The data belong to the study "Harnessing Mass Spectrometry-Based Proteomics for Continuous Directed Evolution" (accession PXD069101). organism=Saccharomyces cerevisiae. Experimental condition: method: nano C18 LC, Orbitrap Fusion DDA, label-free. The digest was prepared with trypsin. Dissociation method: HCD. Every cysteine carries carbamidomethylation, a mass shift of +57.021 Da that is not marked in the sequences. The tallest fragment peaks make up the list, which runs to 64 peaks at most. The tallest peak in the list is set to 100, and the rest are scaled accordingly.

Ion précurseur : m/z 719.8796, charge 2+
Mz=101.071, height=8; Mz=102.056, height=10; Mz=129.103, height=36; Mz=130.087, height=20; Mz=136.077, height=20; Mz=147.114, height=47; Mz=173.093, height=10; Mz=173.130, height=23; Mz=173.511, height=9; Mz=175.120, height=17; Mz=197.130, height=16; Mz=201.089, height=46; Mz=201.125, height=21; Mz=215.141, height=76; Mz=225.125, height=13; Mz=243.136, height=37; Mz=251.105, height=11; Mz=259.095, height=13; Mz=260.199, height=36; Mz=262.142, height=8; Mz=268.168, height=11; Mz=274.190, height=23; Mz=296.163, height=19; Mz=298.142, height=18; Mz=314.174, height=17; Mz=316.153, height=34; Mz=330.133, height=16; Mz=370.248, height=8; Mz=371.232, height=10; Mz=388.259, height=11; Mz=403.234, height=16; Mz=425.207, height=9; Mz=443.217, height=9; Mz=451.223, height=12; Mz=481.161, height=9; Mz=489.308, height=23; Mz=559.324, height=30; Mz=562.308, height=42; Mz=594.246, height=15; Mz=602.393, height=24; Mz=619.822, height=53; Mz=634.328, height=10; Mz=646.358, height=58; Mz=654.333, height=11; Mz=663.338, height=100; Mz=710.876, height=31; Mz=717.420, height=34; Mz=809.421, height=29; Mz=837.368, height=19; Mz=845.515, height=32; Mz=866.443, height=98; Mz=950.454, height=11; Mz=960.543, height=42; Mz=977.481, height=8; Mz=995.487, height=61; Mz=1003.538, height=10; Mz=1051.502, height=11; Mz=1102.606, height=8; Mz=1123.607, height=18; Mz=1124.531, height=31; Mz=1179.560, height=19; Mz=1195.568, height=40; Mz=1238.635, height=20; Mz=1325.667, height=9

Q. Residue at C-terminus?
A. Lysine [K].

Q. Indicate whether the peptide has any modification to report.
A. No, nothing to report.

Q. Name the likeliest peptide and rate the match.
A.
* LSDYDKDLTQLK, probability 99%

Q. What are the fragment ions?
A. 101.071 [imm Q], 129.103 [y1-H2O], 130.087 [y1-NH3], 136.077 [imm Y], 147.114 [y1], 173.130 [a2], 197.130 [int LT-H2O], 201.125 [b2], 215.141 [int LT], 260.199 [y2], 298.142 [b3-H2O], 316.153 [b3], 370.248 [y3-H2O], 371.232 [y3-NH3], 388.259 [y3], 481.161 [int SDYD], 489.308 [y4], 562.308 [y9 2+], 594.246 [b5], 602.393 [y5], 619.822 [y10 2+], 654.333 [y11-H2O 2+], 663.338 [y11 2+], 710.876 [precursor-H2O 2+], 717.420 [y6], 837.368 [b7], 845.515 [y7], 950.454 [b8], 960.543 [y8], 1051.502 [b9], 1123.607 [y9], 1179.560 [b10], 1238.635 [y10], 1325.667 [y11]

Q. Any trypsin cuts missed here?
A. 1 found, after K6.

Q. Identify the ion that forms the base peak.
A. m/z 663.338 is labelled y11 2+, which refers to the last 11 residues (SDYDKDLTQLK), charge 2+.